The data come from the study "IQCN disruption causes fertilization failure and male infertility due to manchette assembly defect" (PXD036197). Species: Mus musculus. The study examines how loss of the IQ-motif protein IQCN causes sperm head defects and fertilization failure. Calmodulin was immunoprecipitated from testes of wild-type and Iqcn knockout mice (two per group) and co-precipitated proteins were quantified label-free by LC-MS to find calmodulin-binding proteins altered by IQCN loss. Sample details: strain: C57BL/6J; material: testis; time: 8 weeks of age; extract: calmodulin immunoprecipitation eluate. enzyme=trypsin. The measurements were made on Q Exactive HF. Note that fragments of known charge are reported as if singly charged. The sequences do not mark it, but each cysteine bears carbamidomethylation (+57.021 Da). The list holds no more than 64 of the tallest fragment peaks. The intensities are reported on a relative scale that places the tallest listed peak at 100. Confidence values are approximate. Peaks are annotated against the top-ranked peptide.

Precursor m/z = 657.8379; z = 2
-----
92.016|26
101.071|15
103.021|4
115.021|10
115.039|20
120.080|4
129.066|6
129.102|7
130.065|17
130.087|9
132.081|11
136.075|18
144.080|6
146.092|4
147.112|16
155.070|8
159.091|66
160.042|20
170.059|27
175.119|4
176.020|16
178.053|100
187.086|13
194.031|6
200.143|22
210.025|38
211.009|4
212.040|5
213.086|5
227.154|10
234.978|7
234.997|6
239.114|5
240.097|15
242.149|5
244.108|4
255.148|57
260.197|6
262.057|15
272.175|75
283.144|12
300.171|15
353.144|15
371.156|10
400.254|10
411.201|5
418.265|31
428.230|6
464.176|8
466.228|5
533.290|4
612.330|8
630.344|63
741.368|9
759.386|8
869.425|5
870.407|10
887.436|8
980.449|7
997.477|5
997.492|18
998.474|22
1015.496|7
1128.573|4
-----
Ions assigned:
101.071	Imm-Q
129.102	y1-H2O
130.087	y1-NH3
147.112	y1
159.091	Imm-W
213.086	internal-PD
242.149	internal-LQ
260.197	y2
272.175	a2
300.171	b2
371.156	internal-PDGT
400.254	y4-H2O
411.201	b3-NH3
418.265	y4
428.230	b3
533.290	y5
612.330	y6-H2O
630.344	y6
741.368	y7-H2O
759.386	y7
869.425	y8-H2O
870.407	y8-NH3
887.436	y8
997.492	y9-H2O
998.474	y9-NH3
1015.496	y9
1128.573	y10
Peptide matches:
1. WLQQEPDGTIK | 0.99
Chemical formula: C59H91N15O19 | Calculated monoisotopic mass: 1313.6616 Da | Error: -0.2 ppm | Backbone bonds with an ion: 9 of 10 | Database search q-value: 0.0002 | Observed mass: 1313.661 Da | Termini: one end was not made by the enzyme | Stretches of unproven order: G8-T9